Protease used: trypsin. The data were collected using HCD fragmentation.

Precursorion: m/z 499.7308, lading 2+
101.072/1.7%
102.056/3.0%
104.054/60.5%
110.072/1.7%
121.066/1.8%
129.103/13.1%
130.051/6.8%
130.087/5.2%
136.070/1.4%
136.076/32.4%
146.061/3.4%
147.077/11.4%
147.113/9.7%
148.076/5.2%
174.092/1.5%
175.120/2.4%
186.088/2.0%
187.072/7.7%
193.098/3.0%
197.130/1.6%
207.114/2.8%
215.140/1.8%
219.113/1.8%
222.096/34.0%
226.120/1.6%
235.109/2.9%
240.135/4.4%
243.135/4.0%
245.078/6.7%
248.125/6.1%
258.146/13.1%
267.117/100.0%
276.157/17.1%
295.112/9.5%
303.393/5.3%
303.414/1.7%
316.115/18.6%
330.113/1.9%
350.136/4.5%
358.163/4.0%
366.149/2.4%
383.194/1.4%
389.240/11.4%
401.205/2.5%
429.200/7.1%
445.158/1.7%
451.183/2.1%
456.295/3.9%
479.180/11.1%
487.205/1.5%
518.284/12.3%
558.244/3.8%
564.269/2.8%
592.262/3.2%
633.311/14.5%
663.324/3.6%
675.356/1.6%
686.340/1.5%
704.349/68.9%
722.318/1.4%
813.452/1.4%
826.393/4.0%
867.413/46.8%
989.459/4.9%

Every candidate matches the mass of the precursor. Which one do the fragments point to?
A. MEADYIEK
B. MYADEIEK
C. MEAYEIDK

B. b and y ions that find a matching peak: 4 for A, 9 for B and 2 for C.

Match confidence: 99%
Assigned peaks: 147.113 = y1 | 276.157 = y2 | 389.240 = y3 | 518.284 = y4 | 633.311 = y5 | 704.349 = y6 | 867.413 = y7 | 295.112 = b2 | 366.149 = b3 | 129.103 = y1-H2O | 130.087 = y1-NH3 | 258.146 = y2-H2O | 686.340 = y6-H2O | 267.117 = a2 | 187.072 = internal AD | 207.114 = internal YA-CO | 215.140 = internal EI-CO | 235.109 = internal YA | 243.135 = internal EI | 245.078 = internal DE | 316.115 = internal ADE | 350.136 = internal YAD | 358.163 = internal DEI | 429.200 = internal ADEI | 479.180 = internal YADE | 487.205 = internal DEIE | 102.056 = imm. E | 104.054 = imm. M | 136.076 = imm. Y